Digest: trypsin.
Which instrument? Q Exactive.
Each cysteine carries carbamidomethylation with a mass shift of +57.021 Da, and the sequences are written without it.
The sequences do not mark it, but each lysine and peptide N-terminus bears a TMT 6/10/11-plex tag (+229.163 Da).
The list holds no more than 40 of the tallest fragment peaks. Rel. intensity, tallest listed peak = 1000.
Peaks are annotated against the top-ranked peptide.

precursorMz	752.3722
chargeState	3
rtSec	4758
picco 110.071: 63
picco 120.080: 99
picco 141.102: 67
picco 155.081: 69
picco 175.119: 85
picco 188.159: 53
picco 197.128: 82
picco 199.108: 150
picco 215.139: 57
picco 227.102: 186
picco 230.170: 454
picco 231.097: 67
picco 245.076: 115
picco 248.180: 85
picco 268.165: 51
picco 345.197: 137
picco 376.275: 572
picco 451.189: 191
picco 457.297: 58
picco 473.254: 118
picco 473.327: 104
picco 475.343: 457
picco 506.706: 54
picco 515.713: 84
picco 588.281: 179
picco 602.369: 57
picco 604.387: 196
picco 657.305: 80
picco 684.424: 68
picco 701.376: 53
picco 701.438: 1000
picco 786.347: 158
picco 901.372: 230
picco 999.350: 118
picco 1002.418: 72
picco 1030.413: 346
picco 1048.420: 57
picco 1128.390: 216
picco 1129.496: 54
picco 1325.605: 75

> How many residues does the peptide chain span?
Length: 15 residues.

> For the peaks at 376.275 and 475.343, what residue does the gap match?
Gap: 99.068 | Match: valine (V) | Residue mass: 99.068

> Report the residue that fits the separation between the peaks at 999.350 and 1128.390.
Difference 129.040, in line with glutamate (E) (residue mass 129.043).

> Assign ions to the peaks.
376.275 y1
475.343 y2
604.387 y3
701.438 y4
345.197 b1
473.254 b2
588.281 b3
999.350 b6
1128.390 b7
657.305 b4-H3PO4
786.347 b5-H3PO4
901.372 b6-H3PO4
1030.413 b7-H3PO4
197.128 internal-LT-H2O
199.108 internal-PE-CO
215.139 internal-LT
227.102 internal-PE
245.076 internal-ED
230.170 whole tag

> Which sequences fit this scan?
DQDS[Phospho]EDEVLTIPEVK
Estimated probability: 0.99
Runners-up: none